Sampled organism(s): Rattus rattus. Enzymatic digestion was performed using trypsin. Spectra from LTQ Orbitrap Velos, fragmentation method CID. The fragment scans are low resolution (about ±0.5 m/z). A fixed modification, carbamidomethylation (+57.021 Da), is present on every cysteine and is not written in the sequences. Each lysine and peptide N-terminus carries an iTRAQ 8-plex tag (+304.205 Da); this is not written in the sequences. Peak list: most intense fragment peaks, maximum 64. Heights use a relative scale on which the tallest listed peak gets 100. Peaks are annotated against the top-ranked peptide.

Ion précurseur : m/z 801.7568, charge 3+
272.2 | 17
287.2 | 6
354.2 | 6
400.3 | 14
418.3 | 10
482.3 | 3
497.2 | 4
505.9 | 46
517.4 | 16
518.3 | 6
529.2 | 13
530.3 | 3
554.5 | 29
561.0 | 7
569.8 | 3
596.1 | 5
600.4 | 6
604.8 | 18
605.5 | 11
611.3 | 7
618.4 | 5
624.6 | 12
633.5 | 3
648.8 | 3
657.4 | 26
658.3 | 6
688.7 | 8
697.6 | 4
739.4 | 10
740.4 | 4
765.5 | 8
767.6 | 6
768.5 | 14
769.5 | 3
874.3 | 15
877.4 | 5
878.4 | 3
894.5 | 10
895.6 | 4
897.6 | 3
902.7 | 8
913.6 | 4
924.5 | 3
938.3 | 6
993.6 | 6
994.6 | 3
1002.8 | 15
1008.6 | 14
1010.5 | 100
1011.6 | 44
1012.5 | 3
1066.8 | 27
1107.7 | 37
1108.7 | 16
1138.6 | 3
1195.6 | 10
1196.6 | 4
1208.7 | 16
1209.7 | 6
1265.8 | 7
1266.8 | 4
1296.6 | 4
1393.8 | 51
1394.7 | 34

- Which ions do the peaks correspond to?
  272.2 = y2, 400.3 = y3, 418.3 = b1, 505.9 = y9^2+, 517.4 = b2, 518.3 = b2 iso1, 529.2 = y4, 530.3 = y4 iso1, 554.5 = b7^2+, 569.8 = y10^2+, 604.8 = b8^2+, 618.4 = b3, 624.6 = b9-H2O^2+, 633.5 = b9^2+, 648.8 = y12^2+, 657.4 = y6, 658.3 = y6 iso1, 688.7 = b10-H2O^2+, 697.6 = b10^2+, 765.5 = b4, 768.5 = y7-NH3, 769.5 = y7-NH3 iso1, 874.3 = b13^2+, 894.5 = b5, 895.6 = b5 iso1, 902.7 = b14^2+, 913.6 = y8, 1002.8 = b16^2+, 1008.6 = b6, 1010.5 = y9, 1011.6 = y9 iso1, 1066.8 = b17^2+, 1107.7 = b7, 1108.7 = b7 iso1, 1138.6 = y10, 1195.6 = y11, 1196.6 = y11 iso1, 1208.7 = b8, 1209.7 = b8 iso1, 1265.8 = b9, 1266.8 = b9 iso1, 1296.6 = y12, 1393.8 = b10, 1394.7 = b10 iso1

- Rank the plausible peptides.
  LVTFENVTGQPQQGAEQPR (near certain)

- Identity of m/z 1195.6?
  m/z 1195.6 is due to y11, that is, the last 11 residues (GQPQQGAEQPR), charge 1+.

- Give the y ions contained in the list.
  y2, y3, y4, y6, y8, y9, y10, y11 and y12.